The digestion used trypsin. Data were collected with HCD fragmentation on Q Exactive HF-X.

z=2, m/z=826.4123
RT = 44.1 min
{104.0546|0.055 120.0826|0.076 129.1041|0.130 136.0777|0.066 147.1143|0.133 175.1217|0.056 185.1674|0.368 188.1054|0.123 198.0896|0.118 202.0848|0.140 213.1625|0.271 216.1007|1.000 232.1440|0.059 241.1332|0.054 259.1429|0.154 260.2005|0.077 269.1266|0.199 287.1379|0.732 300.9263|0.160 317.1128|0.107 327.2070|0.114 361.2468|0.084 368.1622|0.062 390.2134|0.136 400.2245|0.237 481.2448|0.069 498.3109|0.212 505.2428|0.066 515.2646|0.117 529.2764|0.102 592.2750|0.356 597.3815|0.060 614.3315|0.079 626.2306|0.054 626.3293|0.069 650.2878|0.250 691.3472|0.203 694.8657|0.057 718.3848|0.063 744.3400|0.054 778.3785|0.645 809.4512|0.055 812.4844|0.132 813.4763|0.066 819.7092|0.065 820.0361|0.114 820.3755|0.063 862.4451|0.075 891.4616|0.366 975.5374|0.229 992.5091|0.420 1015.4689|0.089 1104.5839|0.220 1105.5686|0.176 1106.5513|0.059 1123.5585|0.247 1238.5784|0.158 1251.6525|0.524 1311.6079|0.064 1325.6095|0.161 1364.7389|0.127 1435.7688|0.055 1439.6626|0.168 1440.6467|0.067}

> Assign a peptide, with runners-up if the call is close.
1. VLNSDMTLSVSDNTR, probability 0.99

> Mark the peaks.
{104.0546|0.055[imm(M)] 120.0826|0.076[unknown] 129.1041|0.130[unknown] 136.0777|0.066[unknown] 147.1143|0.133[unknown] 175.1217|0.056[y1] 185.1674|0.368[a2] 188.1054|0.123[unknown] 198.0896|0.118[unknown] 202.0848|0.140[unknown] 213.1625|0.271[b2] 216.1007|1.000[unknown] 232.1440|0.059[unknown] 241.1332|0.054[unknown] 259.1429|0.154[y2-NH3] 260.2005|0.077[unknown] 269.1266|0.199[unknown] 287.1379|0.732[unknown] 300.9263|0.160[unknown] 317.1128|0.107[int. NSD] 327.2070|0.114[b3] 361.2468|0.084[unknown] 368.1622|0.062[unknown] 390.2134|0.136[y3] 400.2245|0.237[unknown] 481.2448|0.069[unknown] 498.3109|0.212[unknown] 505.2428|0.066[y4] 515.2646|0.117[unknown] 529.2764|0.102[b5] 592.2750|0.356[y5] 597.3815|0.060[unknown] 614.3315|0.079[unknown] 626.2306|0.054[unknown] 626.3293|0.069[unknown] 650.2878|0.250[unknown] 691.3472|0.203[y6] 694.8657|0.057[unknown] 718.3848|0.063[unknown] 744.3400|0.054[b7-NH3] 778.3785|0.645[y7] 809.4512|0.055[unknown] 812.4844|0.132[unknown] 813.4763|0.066[unknown] 819.7092|0.065[unknown] 820.0361|0.114[unknown] 820.3755|0.063[unknown] 862.4451|0.075[unknown] 891.4616|0.366[y8] 975.5374|0.229[unknown] 992.5091|0.420[y9] 1015.4689|0.089[unknown] 1104.5839|0.220[unknown] 1105.5686|0.176[unknown] 1106.5513|0.059[unknown] 1123.5585|0.247[y10] 1238.5784|0.158[y11] 1251.6525|0.524[unknown] 1311.6079|0.064[unknown] 1325.6095|0.161[y12] 1364.7389|0.127[unknown] 1435.7688|0.055[unknown] 1439.6626|0.168[y13] 1440.6467|0.067[unknown]}

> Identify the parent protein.
LacI family DNA-binding transcriptional regulator (KII88_02845, A0AB35FXU8, Leuconostoc gelidum), residues 21 to 35 (shared; other genes: 1).